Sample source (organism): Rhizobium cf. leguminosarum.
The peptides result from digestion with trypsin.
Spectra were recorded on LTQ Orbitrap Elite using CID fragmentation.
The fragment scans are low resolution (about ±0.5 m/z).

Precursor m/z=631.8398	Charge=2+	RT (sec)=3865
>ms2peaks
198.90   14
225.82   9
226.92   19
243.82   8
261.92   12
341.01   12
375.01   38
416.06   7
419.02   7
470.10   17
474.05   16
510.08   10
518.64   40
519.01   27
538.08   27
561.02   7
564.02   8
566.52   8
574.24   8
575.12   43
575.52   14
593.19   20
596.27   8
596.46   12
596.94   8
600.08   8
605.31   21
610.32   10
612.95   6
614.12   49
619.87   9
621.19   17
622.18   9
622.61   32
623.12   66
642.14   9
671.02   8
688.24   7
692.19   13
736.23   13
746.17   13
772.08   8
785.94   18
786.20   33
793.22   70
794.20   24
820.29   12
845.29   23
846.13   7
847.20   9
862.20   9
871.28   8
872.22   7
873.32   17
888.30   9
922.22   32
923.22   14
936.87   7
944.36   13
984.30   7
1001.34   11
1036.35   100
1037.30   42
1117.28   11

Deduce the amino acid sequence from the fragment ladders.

Since the precursor at m/z 631.8398 has charge 2+, its neutral mass is 1261.665 Da.

Take water plus a proton (19.018) as the start and read the y series from the C-terminus:
y2 261.92: +242.90 = possibly D + K/Q, or E + N, or G + W, or R + S
y3 375.01: +113.09 = L/I
y4 474.05: +99.04 = V
y5 621.19: +147.14 = F
y6 736.23: +115.04 = D
y7 793.22: +56.99 = G
y8 922.22: +129.00 = E
y9 1036.35: +114.13 = N
Taking the last y ion from MH+ leaves 226.32 = possibly E + P, or L/I + L/I

Series: b; read from: N-terminus; start: a proton (1.007):
b2 226.92: +225.91 = possibly E + P, or L/I + L/I
b3 341.01: +114.09 = N
b4 470.10: +129.09 = E
b6 642.14: +172.04 = possibly A + T, or D + G
b8 888.30: +246.16 = possibly D + M, or F + V, or M(+15.99) + V
b9 1001.34: +113.04 = L/I
MH+ minus water minus the last b ion: 243.32 = possibly D + K/Q, or E + N, or G + W, or R + S

Together the steps give {225.91}NEGDFVL{242.90}, with each open stretch written as its mass. Mass does not tell L from I, so L stands for either.

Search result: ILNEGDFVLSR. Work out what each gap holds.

IL weighs 226.168, for the gap of 225.91.
SR weighs 243.133, for the gap of 242.90.
The peptide's calculated mass is 1261.667 Da.

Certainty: very high, 99%
Interpreted peaks:
261.92 → y2
375.01 → y3
474.05 → y4
621.19 → y5
736.23 → y6
793.22 → y7
922.22 → y8
1036.35 → y9
518.64 → y9²⁺
575.12 → y10²⁺
226.92 → b2
341.01 → b3
470.10 → b4
642.14 → b6
888.30 → b8
1001.34 → b9
510.08 → b5-NH3
772.08 → b7-NH3
871.28 → b8-NH3
984.30 → b9-NH3
198.90 → a2
623.12 → prec-H2O²⁺
794.20 → y7 13C
923.22 → y8 13C
1037.30 → y9 13C